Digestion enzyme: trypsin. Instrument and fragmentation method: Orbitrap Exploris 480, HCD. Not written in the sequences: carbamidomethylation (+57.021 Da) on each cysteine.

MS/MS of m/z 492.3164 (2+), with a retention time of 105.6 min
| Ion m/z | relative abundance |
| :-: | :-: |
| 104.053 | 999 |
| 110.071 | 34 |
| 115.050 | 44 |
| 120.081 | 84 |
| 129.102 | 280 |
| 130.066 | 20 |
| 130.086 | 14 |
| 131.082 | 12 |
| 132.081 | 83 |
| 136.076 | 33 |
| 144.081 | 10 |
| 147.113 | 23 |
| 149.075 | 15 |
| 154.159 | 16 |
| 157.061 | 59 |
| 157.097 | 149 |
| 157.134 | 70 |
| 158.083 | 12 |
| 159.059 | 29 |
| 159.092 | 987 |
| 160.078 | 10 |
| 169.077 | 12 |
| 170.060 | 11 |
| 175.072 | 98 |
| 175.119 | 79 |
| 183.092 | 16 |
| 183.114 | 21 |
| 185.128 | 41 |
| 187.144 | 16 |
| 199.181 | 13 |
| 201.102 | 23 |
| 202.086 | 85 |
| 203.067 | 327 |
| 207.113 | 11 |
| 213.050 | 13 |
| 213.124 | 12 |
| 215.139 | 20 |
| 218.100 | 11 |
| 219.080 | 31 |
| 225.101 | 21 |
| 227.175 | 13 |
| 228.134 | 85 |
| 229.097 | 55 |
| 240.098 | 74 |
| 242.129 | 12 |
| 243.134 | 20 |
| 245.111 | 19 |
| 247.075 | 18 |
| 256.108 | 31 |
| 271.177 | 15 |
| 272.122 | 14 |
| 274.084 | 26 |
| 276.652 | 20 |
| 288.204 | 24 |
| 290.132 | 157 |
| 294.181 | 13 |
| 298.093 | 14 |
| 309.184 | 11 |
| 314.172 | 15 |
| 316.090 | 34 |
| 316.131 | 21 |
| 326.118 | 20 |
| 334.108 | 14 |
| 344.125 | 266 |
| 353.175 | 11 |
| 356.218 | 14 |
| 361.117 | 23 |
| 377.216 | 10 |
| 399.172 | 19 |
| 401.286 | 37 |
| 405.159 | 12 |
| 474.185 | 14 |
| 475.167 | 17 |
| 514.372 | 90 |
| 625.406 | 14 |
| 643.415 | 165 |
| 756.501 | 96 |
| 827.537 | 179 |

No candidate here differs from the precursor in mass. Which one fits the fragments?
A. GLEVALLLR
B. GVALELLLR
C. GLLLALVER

B - GVALELLLR.

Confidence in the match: 0.99
Ion assignments: 129.102: a2; 157.097: b2; 175.119: y1; 228.134: b3; 271.177: y2-NH3; 288.204: y2; 314.172: internal ALE; 356.218: internal LEL; 401.286: y3; 514.372: y4; 625.406: y5-H2O; 643.415: y5; 756.501: y6; 827.537: y7